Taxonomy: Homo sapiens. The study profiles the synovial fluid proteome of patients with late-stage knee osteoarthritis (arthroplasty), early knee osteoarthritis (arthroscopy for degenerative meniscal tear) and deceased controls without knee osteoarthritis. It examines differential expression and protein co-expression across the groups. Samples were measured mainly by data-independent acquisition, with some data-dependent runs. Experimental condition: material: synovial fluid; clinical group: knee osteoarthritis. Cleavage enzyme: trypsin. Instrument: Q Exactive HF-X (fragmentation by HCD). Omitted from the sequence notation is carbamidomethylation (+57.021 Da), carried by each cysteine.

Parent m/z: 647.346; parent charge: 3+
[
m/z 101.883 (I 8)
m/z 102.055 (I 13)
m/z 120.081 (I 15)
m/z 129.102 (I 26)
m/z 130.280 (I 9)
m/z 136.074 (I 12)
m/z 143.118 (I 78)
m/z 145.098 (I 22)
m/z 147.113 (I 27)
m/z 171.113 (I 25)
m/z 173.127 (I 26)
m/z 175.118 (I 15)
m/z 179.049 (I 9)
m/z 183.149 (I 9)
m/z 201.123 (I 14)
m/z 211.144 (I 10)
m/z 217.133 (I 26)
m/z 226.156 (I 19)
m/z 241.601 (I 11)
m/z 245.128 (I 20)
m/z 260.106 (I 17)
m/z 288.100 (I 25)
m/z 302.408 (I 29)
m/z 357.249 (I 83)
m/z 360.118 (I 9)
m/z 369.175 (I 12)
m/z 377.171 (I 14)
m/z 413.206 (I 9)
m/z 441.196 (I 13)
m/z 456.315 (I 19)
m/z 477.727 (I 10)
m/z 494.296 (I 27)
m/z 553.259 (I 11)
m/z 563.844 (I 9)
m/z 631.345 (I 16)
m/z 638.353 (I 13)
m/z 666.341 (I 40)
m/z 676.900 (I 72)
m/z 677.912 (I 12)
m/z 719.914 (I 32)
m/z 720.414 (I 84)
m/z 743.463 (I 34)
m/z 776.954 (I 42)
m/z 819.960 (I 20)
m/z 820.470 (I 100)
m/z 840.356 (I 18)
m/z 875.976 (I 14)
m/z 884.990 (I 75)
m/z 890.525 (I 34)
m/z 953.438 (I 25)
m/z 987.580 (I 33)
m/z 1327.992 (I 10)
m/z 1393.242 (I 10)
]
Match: [Delta:H(2)C(2)]-TCPKPDDLPFSTVVPLK
Est. probability: 80%
Marked peaks: 147.113 y1; 357.249 y3; 456.315 y4; 743.463 y7; 890.525 y8; 987.580 y9; 494.296 y9^2; 288.100 b2; 840.356 b7; 953.438 b8; 129.102 y1-H2O; 260.106 a2; 441.196 internal PDDL; 553.259 internal PKPDD; 631.345 internal PFSTVV; 666.341 internal PKPDDL; 120.081 imm. F